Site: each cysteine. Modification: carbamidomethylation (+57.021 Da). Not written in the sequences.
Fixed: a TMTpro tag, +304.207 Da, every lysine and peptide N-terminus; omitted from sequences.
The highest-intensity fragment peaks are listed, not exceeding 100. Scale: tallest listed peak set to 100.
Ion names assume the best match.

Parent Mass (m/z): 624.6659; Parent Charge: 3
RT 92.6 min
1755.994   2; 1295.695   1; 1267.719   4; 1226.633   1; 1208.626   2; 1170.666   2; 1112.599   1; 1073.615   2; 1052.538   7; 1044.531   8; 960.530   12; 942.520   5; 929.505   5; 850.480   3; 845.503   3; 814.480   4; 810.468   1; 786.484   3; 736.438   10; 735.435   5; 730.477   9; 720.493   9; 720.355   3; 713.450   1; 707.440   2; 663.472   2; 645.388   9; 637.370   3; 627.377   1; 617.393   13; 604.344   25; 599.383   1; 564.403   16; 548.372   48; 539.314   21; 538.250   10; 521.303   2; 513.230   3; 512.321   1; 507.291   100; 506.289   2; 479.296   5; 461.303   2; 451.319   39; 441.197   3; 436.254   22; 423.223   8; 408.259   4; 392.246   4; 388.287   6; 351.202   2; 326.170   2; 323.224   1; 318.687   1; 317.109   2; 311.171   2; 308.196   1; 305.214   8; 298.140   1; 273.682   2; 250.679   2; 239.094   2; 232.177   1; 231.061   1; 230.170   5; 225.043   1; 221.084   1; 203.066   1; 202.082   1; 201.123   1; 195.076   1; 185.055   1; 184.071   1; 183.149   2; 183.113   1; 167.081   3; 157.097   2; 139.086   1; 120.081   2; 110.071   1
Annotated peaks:
- 203.066: int DD-CO
- 231.061: int DD
- 305.214: whole tag
- 308.196: int PPI
- 326.170: int PID
- 408.259: a1
- 423.223: int PPID
- 436.254: b1
- 441.197: int PIDD
- 451.319: y1
- 479.296: a2
- 507.291: b2
- 538.250: int PPIDD
- 548.372: y2
- 604.344: b3
- 617.393: y3-H3PO4
- 730.477: y4-H3PO4
- 786.484: a5
- 814.480: b5
- 845.503: y5-H3PO4
- 929.505: b6
- 960.530: y6-H3PO4
- 1044.531: b7
- 1073.615: y7-H3PO4
- 1170.666: y8-H3PO4
- 1226.633: b9-H3PO4
- 1267.719: y9-H3PO4
Sequence: MAPPIDDLS[Phospho]PK (prob. 99%)
Elemental formula: C68[13C]14H137N14[15N]4O26PS
Calculated monoisotopic mass: 1870.9761 Da
Mass error: -0.1 ppm
Share of listed intensity explained: 67%
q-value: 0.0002
Source protein: PHD finger protein 3 (Phf3, B2RQG2)
Species: Mus musculus
Precursor neutral mass: 1870.976 Da
Order not fixed by the main ion series: P4-I5, L8-S9

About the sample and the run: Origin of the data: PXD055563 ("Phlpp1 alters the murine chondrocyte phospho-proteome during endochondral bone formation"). Sample: Mus musculus. Experimental condition: material: chondrocytes; extract: phosphopeptide enriched (Fe-NTA); fraction: 11. Cleavage enzyme: trypsin. Acquired on Orbitrap Fusion Lumos.